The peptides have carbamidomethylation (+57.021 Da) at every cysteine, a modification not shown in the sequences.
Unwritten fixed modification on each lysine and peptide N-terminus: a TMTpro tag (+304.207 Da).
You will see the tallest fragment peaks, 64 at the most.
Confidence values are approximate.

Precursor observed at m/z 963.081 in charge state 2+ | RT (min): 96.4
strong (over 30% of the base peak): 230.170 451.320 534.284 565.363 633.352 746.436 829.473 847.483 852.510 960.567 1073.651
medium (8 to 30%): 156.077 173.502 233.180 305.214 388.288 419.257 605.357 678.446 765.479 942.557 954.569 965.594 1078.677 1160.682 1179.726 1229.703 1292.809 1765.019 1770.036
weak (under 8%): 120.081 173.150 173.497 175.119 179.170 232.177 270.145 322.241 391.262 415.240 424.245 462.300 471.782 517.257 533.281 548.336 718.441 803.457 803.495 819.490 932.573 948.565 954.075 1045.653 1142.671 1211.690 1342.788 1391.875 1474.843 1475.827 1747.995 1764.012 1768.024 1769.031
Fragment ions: {"y1 +K": 451.320, "y2 +N": 565.363, "y3 +I": 678.446, "y4 +S": 765.479, "y5 +S": 852.510, "y6 +L": 965.594, "y7 +L": 1078.677, "y8 +T": 1179.726, "y9 +L": 1292.809, "y10 +V": 1391.875, "b1 +N": 419.257, "b2 +D": 534.284, "b3 +V": 633.352, "b4 +L": 746.436, "b5 +T": 847.483, "b6 +L": 960.567, "b7 +L": 1073.651, "b8 +S": 1160.682, "b11 +SIN": 1474.843, "y2-NH3": 548.336, "y6-NH3": 948.565, "b2-NH3": 517.257, "b5-H2O": 829.473, "b6-H2O": 942.557, "b8-H2O": 1142.671, "b9-H2O": 1229.703, "b10-H2O": 1342.788, "a1": 391.262, "a3": 605.357, "a4": 718.441, "a5": 819.490, "a6": 932.573, "a7": 1045.653, "precursor-H2O++": 954.075, "precursor-NH3++": 954.569, "cleaved tag": 305.214}
Peptide candidates:
1. NDVLTLLSSINK 99%
Matched intensity: 82%
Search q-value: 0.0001
Protein: Spectrin alpha chain, erythrocytic 1 (Spta1, D4A678)
Position in protein: 999-1010
Organism: Rattus norvegicus
Order taken from the database: none

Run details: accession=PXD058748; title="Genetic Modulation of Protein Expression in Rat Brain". Organism: Rattus norvegicus. Sample details: material: whole brain. Protein cleavage by trypsin. Fragmentation by HCD; spectra measured on Orbitrap Fusion.